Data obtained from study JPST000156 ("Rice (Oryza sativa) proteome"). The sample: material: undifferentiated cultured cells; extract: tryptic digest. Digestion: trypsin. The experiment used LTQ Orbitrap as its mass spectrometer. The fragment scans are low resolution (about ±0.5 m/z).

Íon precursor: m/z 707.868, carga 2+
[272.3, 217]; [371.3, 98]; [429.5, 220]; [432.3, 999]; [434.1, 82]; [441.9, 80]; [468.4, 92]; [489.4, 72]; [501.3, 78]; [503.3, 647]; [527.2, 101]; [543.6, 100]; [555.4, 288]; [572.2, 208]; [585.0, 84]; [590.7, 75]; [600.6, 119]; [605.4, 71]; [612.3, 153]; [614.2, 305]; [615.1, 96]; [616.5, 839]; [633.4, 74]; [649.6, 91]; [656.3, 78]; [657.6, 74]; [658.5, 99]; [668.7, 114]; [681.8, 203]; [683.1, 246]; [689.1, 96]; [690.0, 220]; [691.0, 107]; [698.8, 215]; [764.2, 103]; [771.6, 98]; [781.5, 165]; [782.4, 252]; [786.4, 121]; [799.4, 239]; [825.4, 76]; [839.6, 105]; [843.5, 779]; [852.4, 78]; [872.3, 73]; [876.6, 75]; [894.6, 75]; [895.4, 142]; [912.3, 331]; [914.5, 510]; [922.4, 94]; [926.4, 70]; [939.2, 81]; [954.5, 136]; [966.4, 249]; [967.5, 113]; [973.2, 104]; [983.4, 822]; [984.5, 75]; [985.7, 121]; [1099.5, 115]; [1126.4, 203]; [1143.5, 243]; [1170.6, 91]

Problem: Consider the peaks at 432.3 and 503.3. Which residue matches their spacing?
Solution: The observed gap, 71.0, agrees with the residue mass of alanine (A), 71.0.

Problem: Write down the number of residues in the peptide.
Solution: A total of 14 residues.

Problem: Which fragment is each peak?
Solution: y2 at 272.3, y3 at 432.3, y4 at 503.3, y5 at 616.5, y7 at 786.4, y8 at 843.5, y9 at 914.5, y10 at 985.7, y11 at 1099.5, y12 at 1170.6, b5 at 501.3, b6 at 572.2, b9 at 799.4, b10 at 912.3, b11 at 983.4, b12 at 1143.5, y8-H2O at 825.4, b6-NH3 at 555.4, b7-NH3 at 612.3, b9-H2O at 781.5, b9-NH3 at 782.4, b10-H2O at 894.6, b10-NH3 at 895.4, precursor-H2O++ at 698.8, b11 isotope at 984.5

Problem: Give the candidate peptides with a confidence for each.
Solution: {"MLANAAGAVLAC[+57.0215]PR": "almost certain"}

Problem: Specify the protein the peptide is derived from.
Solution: Os05g0392050 protein (Os05g0392050, A0A0P0WM13), residues 166 to 179; number of other genes with the same peptide: 1.

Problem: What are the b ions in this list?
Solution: b5, b6, b9, b10, b11 and b12.

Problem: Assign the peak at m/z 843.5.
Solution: The identity of the m/z 843.5 peak is y8: the last 8 residues (GAVLACPR), charge 1+.